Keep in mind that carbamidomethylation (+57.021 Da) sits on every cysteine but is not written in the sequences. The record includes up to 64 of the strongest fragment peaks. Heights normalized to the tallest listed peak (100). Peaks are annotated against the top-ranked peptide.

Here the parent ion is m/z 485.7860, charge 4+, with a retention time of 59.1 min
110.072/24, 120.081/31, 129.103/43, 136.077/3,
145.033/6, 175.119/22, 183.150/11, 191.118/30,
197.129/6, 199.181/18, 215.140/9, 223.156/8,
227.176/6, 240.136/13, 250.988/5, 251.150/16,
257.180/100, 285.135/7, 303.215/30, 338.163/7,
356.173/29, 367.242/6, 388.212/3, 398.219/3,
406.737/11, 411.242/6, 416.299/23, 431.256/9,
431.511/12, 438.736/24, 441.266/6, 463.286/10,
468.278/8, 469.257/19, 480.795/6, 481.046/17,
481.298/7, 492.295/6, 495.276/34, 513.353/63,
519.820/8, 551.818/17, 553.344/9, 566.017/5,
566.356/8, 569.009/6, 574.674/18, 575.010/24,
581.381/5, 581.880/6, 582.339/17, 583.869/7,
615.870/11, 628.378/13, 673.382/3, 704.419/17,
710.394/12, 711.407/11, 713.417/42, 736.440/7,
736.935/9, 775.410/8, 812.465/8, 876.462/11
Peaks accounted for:
m/z 175.119: y1 +R
m/z 303.215: y2 +K
m/z 416.299: y3 +I
m/z 513.353: y4 +P
m/z 257.180: y4 2+
m/z 628.378: y5 +D
m/z 775.410: y6 +M(+15.99)
m/z 388.212: y6 2+
m/z 876.462: y7 +T
m/z 438.736: y7 2+
m/z 495.276: y8 2+ +L
m/z 551.818: y9 2+ +L
m/z 615.870: y10 2+ +K
m/z 736.440: y12 2+ +LQ
m/z 574.674: y14 3+ +HL
m/z 431.256: y14 4+
m/z 356.173: b3 +AFH
m/z 469.257: b4 +L
m/z 582.339: b5 +L
m/z 710.394: b6 +Q
m/z 812.465: y7-CH4SO
m/z 406.737: y7-CH4SO 2+
m/z 519.820: y9-CH4SO 2+
m/z 583.869: y10-CH4SO 2+
m/z 338.163: b3-H2O
m/z 411.242: b7-NH3 2+
m/z 191.118: a2
m/z 197.129: internal LT-H2O
m/z 199.181: internal LL-CO
m/z 215.140: internal LT
m/z 223.156: internal HL-CO
m/z 227.176: internal LL
m/z 251.150: internal HL
m/z 285.135: internal FH
m/z 398.219: internal FHL
m/z 492.295: internal HLLQ
m/z 110.072: imm. H
m/z 120.081: imm. F
m/z 575.010: y14 3+ 13C
m/z 736.935: y12 2+ 13C
Best match: AFHLLQKLLTM(+15.99)DPIKR - confident
Modified residues: oxidation on M11 | Formula: C89H150N24O22S | Mass error: +3.7 ppm | Explained intensity: 73% | Cleavages seen: 14 of 15 | Source protein: Cyclin-dependent kinase 8 (CDK8, P49336) | Residues: 308-323 | Species: Homo sapiens | Neutral mass: 1939.115 Da | Order taken from the database: A1-F2

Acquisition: The sample under study is from Homo sapiens. Peptides were produced with trypsin as the protease. Ion dissociation was performed by HCD.